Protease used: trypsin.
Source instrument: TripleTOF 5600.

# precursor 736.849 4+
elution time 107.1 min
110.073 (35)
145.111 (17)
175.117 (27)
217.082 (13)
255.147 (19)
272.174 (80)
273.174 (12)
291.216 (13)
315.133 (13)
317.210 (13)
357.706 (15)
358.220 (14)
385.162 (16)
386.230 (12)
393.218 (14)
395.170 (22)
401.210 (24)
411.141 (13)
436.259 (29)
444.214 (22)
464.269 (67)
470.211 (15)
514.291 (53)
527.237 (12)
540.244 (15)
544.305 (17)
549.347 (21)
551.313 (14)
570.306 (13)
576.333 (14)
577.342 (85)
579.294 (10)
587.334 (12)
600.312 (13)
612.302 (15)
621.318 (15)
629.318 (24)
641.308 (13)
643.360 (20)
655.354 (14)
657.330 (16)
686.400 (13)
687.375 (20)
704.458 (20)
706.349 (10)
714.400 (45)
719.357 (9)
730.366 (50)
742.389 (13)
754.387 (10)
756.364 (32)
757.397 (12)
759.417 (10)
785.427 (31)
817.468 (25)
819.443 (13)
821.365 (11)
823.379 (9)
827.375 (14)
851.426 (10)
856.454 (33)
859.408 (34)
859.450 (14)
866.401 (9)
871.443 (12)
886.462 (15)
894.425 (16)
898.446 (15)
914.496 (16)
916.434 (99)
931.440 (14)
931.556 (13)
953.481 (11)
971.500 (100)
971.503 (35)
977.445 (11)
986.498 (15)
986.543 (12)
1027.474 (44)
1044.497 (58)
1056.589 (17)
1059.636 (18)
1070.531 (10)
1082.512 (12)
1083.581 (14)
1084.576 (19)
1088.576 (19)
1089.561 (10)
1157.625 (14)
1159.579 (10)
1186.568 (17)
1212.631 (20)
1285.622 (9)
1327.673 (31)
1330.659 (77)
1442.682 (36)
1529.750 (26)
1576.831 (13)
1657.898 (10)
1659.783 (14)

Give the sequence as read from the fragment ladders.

Taking the precursor at m/z 736.849 with its charge of 4+, we get a neutral mass of 2943.367 Da.

Reading the y ions from the C-terminus, with water plus a proton (19.018) as the start:
y1 175.117: +156.099 = R
y2 272.174: +97.057 = P
y3 401.210: +129.036 = E
y4 514.291: +113.081 = L/I
y5 629.318: +115.027 = D
y6 730.366: +101.048 = T
y7 859.408: +129.042 = E
y8 916.434: +57.026 = G
y9 1044.497: +128.063 = Q
Intact peptide (MH+) less the final y ion: 1899.88 = a stretch of undetermined residues

b series, read from the N-terminus, beginning at a proton (1.007):
b 464.269: +463.262 = maybe R + Y, after taking off the terminal +144.10; order not shown
b 577.342: +113.073 = L/I
b 714.400: +137.058 = H
b 785.427: +71.027 = A
b 971.503: +186.076 = maybe W, or A + D, or E + G; order not shown
b 1084.576: +113.073 = L/I
b 1212.631: +128.055 = Q
b 1327.673: +115.042 = D
b 1442.682: +115.009 = D

From b 1442.682, y 1044.497 and the neutral mass: 458.20 = a stretch of undetermined residues

These steps get as far as [gap 463.262]LHA[gap 186.076]LQDD[gap 458.20]QGETDLEPR, leaving the gaps open. Each L may be isoleucine.

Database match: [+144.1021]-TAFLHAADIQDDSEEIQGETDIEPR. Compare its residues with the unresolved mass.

Gap 463.262 -> [+144.1021]-TAF (463.255)
Gap 186.076 -> AD (186.064)
Gap 458.20 -> SEEI (458.201)
The peptide's calculated mass is 2943.386 Da.

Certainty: confident
Identified fragments: immonium H at 110.073, y1 at 175.117, SE internal at 217.082, y2-NH3 at 255.147, y2 at 272.174, b5 2+ at 357.706, b6 2+ at 393.218, y3 at 401.210, a3 at 436.259, b3 at 464.269, y4 at 514.291, a4 at 549.347, b4 at 577.342, y10 2+ at 579.294, y5-NH3 at 612.302, y5 at 629.318, a5 at 686.400, b5 at 714.400, y6 at 730.366, b13-H2O 2+ at 756.364, b6 at 785.427, b14-NH3 2+ at 821.365, y7 at 859.408, b15 2+ at 894.425, y8 at 916.434, b8-H2O at 953.481, b8 at 971.503, y9-NH3 at 1027.474, y9 at 1044.497, a9 at 1056.589, b9 at 1084.576, b10 at 1212.631, b11 at 1327.673, b12 at 1442.682, b13 at 1529.750